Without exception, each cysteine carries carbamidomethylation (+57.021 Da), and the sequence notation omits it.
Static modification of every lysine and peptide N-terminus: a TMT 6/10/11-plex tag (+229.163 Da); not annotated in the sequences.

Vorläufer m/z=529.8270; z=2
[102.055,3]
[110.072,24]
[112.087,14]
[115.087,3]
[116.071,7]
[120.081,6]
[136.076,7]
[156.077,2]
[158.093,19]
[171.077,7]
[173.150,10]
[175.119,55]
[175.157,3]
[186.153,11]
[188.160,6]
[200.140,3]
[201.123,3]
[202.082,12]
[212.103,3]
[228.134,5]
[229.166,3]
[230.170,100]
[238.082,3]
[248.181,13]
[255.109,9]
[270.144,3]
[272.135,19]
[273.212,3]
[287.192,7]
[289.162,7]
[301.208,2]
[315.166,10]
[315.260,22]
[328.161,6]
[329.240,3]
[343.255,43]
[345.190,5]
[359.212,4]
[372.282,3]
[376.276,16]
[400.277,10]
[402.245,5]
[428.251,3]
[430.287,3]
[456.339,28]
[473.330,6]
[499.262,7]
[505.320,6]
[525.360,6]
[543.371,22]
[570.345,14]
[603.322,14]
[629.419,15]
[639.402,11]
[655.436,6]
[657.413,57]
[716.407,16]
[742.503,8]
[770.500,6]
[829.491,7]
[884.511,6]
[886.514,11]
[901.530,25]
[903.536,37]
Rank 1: LISNINR (almost certain, 99%)
Modified residues: only the fixed ones
Chemical formula: C43[13C]4H84N13[15N]O13
Calculated mass: 1057.6447 Da
Precursor error: -4.9 ppm
Intensity explained: 63%
Bond coverage: 6 of 6
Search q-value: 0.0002
Protein's organism: Danio rerio
Precursor neutral mass: 1057.639 Da
Assigned peaks: whole tag = 230.170, b4 = 657.413, y1 = 175.119, b1 = 343.255, b2 = 456.339, a1 = 315.260, b3 = 543.371, y2-NH3 = 272.135, y1-NH3 = 158.093, y6 = 716.407, a4 = 629.419, y5 = 603.322, imm. R-NH3 = 112.087, SN internal = 202.082, b4-H2O = 639.402, ISN internal = 315.166, a5 = 742.503, y2 = 289.162, y4-NH3 = 499.262, b5 = 770.500, b3-H2O = 525.360, y3 = 402.245, NI internal = 228.134, IS internal = 201.123, ISNI internal = 428.251, NI-CO internal = 200.140

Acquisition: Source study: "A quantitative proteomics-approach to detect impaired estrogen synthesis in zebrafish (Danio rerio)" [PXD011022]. The biological source of the sample is Danio rerio. Conditions of this sample: material: testis; time: 21 days exposure. Proteins were cut into peptides with trypsin. Analysis was carried out on Q Exactive.